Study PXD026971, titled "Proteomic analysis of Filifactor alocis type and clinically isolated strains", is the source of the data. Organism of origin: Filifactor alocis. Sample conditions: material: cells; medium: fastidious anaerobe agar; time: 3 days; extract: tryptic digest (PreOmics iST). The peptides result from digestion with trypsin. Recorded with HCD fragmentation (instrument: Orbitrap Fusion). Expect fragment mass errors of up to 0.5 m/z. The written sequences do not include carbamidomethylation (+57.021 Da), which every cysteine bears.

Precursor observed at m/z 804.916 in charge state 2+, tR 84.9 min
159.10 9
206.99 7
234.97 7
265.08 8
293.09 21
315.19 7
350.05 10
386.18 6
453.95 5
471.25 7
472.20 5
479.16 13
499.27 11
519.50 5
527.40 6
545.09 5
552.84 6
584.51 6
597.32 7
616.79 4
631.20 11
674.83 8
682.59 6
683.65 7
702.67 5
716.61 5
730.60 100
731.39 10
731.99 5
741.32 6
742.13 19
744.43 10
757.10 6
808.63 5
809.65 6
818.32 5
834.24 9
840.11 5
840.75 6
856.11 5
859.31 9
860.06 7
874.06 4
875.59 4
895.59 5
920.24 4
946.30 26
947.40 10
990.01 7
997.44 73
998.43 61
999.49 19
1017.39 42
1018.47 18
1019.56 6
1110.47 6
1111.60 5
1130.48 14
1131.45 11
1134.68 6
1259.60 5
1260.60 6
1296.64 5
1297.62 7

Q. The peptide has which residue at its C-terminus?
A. R, arginine.

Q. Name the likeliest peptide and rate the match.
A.
1) SVYEIASDISQGLAR | 99%

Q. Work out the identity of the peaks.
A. 631.20 y6, 744.43 y7, 859.31 y8, 946.30 y9, 1017.39 y10, 1130.48 y11, 1259.60 y12, 350.05 b3, 479.16 b4, 159.10 a2, 947.40 y9 13C, 1018.47 y10 13C, 1131.45 y11 13C

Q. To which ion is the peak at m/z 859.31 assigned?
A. The peak at m/z 859.31 belongs to y8, i.e. the last 8 residues (DISQGLAR), charge 1+.

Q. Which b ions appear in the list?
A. b3 and b4.

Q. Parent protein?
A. Threonine--tRNA ligase (thrS, D6GSX3), residues 18 to 32.

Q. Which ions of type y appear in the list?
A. y6, y7, y8, y9, y10, y11 and y12.